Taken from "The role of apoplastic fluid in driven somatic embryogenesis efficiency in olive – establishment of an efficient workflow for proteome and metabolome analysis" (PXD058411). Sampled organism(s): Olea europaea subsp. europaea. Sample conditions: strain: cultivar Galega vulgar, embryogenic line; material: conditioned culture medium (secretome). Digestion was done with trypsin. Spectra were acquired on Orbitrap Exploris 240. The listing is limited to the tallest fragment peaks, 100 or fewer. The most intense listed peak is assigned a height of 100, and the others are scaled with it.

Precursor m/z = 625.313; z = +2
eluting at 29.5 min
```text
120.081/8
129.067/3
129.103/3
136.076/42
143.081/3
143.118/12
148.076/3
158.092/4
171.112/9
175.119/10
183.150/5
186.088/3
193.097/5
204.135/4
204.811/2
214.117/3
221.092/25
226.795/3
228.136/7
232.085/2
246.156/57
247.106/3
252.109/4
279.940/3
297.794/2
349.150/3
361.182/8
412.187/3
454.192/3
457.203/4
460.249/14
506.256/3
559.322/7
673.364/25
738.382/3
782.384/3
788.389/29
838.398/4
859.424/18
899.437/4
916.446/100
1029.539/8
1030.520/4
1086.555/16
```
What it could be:
* YGLGADNVVDAR [possible]
* YGIGADNVVDAR [possible]
Measured neutral mass: 1248.611 Da
Identified fragments (top candidate):
m/z 916.446: y9
m/z 246.156: y2
m/z 136.076: immonium Y
m/z 788.389: y7
m/z 673.364: y6
m/z 221.092: b2
m/z 859.424: y8
m/z 1086.555: y11
m/z 460.249: y4
m/z 143.118: internal GL-CO
m/z 175.119: y1
m/z 171.112: internal GL
m/z 361.182: y3
m/z 1029.539: y10
m/z 559.322: y5
m/z 228.136: internal GLG
m/z 193.097: a2
m/z 158.092: y1-NH3
m/z 129.067: internal GA
m/z 214.117: internal NV